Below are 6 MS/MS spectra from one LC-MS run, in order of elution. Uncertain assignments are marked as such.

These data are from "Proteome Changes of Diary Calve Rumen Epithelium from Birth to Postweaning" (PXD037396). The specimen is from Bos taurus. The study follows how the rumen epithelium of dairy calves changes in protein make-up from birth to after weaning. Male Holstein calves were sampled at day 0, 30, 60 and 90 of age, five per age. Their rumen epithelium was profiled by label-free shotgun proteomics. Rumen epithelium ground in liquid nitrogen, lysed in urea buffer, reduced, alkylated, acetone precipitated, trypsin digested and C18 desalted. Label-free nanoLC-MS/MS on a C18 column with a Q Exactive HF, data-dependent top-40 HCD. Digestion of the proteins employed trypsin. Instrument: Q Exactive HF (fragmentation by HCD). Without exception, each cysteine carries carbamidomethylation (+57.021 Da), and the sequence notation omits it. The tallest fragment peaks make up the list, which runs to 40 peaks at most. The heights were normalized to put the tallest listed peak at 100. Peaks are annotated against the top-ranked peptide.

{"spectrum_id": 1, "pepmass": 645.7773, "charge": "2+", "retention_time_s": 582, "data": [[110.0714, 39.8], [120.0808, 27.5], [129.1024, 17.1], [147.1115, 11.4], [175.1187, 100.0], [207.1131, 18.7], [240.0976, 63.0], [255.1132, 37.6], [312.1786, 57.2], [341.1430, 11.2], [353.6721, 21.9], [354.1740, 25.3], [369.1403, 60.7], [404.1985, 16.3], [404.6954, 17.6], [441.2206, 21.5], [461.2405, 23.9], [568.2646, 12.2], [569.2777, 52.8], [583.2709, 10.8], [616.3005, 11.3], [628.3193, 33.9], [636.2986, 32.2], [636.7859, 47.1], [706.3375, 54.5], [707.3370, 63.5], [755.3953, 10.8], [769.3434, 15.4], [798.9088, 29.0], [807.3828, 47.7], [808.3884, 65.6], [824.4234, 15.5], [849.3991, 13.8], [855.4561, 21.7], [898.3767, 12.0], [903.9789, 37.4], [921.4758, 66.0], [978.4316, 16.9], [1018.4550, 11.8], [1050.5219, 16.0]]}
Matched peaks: y1 (147.1115), y7 (769.3434), y8 (898.3767), y1-H2O (129.1024), a2 (207.1131), parent-H2O++ (636.7859), F immonium (120.0808)
Assignment: FSSAETTEM(ox)SGK (0.90)
Modifications: oxidation on M9; Calculated mass: 1289.5445 Da; Explained intensity: 12%; Bond coverage: 3 of 11; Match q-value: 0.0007; Species: Bos taurus; Precursor neutral mass: 1289.540 Da

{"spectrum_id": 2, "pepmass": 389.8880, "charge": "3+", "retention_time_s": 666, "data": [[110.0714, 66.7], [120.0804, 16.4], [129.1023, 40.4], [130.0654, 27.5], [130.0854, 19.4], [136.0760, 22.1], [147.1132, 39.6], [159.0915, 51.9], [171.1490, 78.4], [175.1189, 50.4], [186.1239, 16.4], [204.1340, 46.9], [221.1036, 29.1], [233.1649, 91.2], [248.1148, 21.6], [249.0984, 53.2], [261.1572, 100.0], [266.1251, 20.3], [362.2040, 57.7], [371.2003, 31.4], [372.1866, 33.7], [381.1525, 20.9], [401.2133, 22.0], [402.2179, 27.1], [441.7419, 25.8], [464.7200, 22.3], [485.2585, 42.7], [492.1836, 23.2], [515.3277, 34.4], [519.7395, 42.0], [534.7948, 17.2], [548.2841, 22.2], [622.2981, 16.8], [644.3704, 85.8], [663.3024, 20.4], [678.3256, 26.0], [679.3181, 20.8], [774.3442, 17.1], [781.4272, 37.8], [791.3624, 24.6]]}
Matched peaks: y1 (175.1189), y4 (515.3277), y5 (644.3704), y6 (781.4272), y7++ (441.7419), y8++ (485.2585), y9++ (534.7948), a2 (171.1490), H immonium (110.0714)
Assignment: VVSTHEQIVR (0.50)
Precursor neutral mass: 1166.642 Da

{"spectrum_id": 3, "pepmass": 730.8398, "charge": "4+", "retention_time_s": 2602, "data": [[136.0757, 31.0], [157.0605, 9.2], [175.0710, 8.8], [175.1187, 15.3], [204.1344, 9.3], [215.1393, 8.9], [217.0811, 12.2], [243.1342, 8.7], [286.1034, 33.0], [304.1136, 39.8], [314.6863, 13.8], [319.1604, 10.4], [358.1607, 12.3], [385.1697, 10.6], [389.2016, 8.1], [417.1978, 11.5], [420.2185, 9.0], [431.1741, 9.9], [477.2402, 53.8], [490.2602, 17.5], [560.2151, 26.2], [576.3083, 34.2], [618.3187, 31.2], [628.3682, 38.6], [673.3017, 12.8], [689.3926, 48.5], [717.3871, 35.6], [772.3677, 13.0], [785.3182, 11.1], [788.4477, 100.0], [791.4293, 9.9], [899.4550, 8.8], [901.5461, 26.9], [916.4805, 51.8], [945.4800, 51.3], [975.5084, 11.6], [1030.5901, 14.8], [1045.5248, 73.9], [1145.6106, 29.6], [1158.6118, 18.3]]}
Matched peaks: y2 (204.1344), y3 (319.1604), y6 (628.3682), y6++ (314.6863), y7 (791.4293), b7 (785.3182), Y immonium (136.0757)
Assignment: GTHM(ox)ENVYDFYKPDVTSEYPLVDGK (0.60)
Precursor neutral mass: 2919.330 Da
Another precursor seems to contribute: SDIDEIVLVGGSTR (2+, m/z 730.88): y1 (175.1187), y4 (420.2185), b4 (431.1741), y5 (477.2402), b5 (560.2151), y6 (576.3083), b6 (673.3017), y7 (689.3926), b7 (772.3677), y9 (901.5461), y10 (1030.5901), y11 (1145.6106)

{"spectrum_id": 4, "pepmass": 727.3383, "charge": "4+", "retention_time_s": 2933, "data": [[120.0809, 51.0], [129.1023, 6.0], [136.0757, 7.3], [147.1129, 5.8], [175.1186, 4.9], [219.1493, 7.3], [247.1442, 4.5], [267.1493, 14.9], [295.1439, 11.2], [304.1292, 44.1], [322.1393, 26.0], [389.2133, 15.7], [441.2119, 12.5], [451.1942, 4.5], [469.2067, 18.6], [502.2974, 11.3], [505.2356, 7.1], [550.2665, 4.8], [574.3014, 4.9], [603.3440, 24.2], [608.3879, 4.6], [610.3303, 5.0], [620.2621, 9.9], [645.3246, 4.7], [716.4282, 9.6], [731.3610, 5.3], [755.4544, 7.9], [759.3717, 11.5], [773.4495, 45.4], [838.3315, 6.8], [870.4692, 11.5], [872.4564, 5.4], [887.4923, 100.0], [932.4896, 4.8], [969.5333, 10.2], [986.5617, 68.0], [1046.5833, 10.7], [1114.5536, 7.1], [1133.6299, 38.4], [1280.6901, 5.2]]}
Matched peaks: y1 (175.1186), y5 (505.2356), y6 (620.2621), y8 (838.3315), b5 (608.3879), b6 (755.4544), F immonium (120.0809), Y immonium (136.0757)
Assignment: RPIIQFVESVDDKGSSYFSMDSGEGR (0.60)
Precursor neutral mass: 2905.324 Da

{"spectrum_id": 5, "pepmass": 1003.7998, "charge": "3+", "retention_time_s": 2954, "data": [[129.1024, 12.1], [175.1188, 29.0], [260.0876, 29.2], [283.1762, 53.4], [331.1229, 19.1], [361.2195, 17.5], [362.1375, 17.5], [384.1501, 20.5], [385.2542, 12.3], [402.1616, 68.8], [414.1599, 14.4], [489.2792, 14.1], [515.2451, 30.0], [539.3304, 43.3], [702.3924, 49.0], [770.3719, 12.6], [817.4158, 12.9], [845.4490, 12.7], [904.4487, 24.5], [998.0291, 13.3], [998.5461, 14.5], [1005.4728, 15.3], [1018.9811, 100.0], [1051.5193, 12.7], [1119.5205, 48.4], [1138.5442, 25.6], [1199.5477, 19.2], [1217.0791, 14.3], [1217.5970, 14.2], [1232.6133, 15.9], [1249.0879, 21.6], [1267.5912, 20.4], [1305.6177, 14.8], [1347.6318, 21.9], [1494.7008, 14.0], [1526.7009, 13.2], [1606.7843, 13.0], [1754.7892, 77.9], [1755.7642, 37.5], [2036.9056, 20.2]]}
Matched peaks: y1 (175.1188), y3 (361.2195), y4 (489.2792), y7 (845.4490), y8 (1005.4728), y9 (1119.5205), y10 (1232.6133), y11 (1347.6318), y12 (1494.7008)
Assignment: QCVGTVTLDPSNDQFDINCNELQSVR (0.90)
Modifications: only the fixed ones; Calculated mass: 3008.3604 Da; Explained intensity: 18%; Bond coverage: 9 of 25; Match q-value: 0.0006; Species: Bos taurus; Precursor neutral mass: 3008.378 Da
Another precursor seems to contribute: SGDAAIVDM(ox)VPGKPMCVESFSDYPPLGR (3+, m/z 1004.46): b3 (260.0876), b4 (331.1229), b5 (402.1616), b6 (515.2451), y5 (539.3304), y6 (702.3924), y7 (817.4158), y8 (904.4487), y9 (1051.5193), y11 (1267.5912), y13 (1526.7009), y15 (1754.7892)

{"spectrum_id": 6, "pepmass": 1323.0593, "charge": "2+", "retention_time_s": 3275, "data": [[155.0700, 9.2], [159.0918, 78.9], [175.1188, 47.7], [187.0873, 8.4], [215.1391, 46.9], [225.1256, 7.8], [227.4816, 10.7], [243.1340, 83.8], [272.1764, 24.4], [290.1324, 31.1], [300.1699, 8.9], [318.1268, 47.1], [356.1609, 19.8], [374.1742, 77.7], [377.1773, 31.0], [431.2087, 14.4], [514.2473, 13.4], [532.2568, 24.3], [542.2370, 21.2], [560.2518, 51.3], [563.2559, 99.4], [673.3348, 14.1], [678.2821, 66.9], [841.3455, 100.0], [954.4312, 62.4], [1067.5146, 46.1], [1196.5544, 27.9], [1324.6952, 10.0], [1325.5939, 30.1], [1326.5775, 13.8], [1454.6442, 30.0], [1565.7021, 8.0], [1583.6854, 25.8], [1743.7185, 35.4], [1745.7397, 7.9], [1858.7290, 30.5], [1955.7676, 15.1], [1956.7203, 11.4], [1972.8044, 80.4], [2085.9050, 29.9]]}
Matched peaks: y1 (175.1188), y3 (377.1773), y4 (563.2559), y5 (678.2821), y6 (841.3455), y7 (954.4312), y8 (1067.5146), y9 (1196.5544), y10 (1325.5939), y11 (1454.6442), y12 (1583.6854), y13 (1743.7185), y14 (1858.7290), b2 (243.1340), b3 (374.1742), b4 (560.2518), b5 (673.3348), y15-NH3 (1955.7676), b2-H2O (225.1256), b3-H2O (356.1609), b4-H2O (542.2370), a2 (215.1391), a4 (532.2568), WI-CO internal (272.1764), MW-CO internal (290.1324), WI internal (300.1699), MW internal (318.1268), IMW internal (431.2087), W immonium (159.0918)
Assignment: EIMWINDCEEEELLYDWSDR (0.99)
Modifications: only the fixed ones; Calculated mass: 2644.1098 Da; Explained intensity: 86%; Bond coverage: 17 of 19; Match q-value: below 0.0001; Species: Bos taurus; Precursor neutral mass: 2644.104 Da